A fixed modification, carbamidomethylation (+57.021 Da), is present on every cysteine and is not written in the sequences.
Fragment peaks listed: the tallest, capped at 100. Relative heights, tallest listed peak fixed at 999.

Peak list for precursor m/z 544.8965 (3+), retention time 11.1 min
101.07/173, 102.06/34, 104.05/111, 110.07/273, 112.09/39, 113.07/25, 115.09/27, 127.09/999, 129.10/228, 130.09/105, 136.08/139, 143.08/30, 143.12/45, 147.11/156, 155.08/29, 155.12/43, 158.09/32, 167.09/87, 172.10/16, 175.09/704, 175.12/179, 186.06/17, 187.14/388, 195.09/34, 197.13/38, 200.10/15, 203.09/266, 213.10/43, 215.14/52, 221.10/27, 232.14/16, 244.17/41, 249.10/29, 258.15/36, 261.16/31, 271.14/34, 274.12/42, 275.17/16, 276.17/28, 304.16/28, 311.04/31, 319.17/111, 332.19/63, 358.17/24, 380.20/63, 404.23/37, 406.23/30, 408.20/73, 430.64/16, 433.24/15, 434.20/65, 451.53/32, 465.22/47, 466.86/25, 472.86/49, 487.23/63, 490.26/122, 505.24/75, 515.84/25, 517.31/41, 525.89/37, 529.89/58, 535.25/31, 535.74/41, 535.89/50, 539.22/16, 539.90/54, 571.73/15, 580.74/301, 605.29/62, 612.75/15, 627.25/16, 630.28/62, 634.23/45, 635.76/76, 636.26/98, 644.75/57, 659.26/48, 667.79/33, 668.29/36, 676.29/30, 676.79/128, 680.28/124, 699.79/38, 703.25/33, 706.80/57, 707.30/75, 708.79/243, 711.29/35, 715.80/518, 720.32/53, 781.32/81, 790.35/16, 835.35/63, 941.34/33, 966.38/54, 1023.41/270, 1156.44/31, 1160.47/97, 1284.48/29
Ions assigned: 147.11 y1, 275.17 y2, 332.19 y3, 433.24 y4, 490.26 y5, 605.29 y6, 720.32 y7, 835.35 y8, 966.38 y9, 1023.41 y10, 1160.47 y11, 580.74 y11++, 680.28 y13++, 715.80 y14++, 781.32 y15++, 203.09 b2, 274.12 b3, 129.10 y1-H2O, 130.09 y1-NH3, 258.15 y2-NH3, 571.73 y11-H2O++, 635.76 y12-H2O++, 636.26 y12-NH3++, 706.80 y14-H2O++, 707.30 y14-NH3++, 175.09 a2, 539.22 precursor-NH3+++, 115.09 internal AA-CO, 143.08 internal AA, 167.09 internal HG-CO, 195.09 internal HG, 200.10 internal AQ, 271.14 internal AAQ, 408.20 internal AAQH, 101.07 Imm-Q, 104.05 Imm-M, 110.07 Imm-H
Best candidate: AMAAQHGMDDDGTGQK (99%)
Mods: none | Molecular formula: C63H101N21O26S2 | Mass error: +0.5 ppm | Explained intensity: 52% | Bond coverage: 14 of 15 | Organism: Homo sapiens | Stretches of unproven order: A4-Q5

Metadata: The sample was prepared from Homo sapiens. The data were collected using HCD fragmentation.